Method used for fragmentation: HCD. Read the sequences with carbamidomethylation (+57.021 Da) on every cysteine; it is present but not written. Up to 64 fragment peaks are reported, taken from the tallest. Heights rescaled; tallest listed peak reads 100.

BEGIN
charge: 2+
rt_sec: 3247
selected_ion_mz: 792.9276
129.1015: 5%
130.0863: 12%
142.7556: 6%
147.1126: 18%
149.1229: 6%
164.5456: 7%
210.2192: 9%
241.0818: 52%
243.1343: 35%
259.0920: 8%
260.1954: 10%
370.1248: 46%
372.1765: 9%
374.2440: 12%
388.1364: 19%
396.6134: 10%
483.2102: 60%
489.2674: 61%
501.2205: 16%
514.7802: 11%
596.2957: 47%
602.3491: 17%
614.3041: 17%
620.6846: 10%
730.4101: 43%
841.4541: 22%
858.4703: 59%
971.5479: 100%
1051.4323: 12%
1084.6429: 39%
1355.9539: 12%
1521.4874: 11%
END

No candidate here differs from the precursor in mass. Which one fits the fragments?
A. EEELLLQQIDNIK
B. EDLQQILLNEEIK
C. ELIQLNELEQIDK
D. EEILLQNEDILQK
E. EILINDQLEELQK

The peptide is EEELLLQQIDNIK (A). Counting the matched b and y ions gives 13 for A, 2 for B, 2 for C, 3 for D and 2 for E.

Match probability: 99%
Peak labels: 971.5479 y8; 489.2674 y4; 483.2102 b4-H2O; 858.4703 y7; 241.0818 b2-H2O; 596.2957 b5-H2O; 370.1248 b3-H2O; 730.4101 y6; 1084.6429 y9; 243.1343 int(EL); 841.4541 y7-NH3; 388.1364 b3; 147.1126 y1; 602.3491 y5; 614.3041 b5; 501.2205 b4; 374.2440 y3; 130.0863 y1-NH3; 260.1954 y2; 372.1765 int(EEL); 259.0920 b2; 129.1015 y1-H2O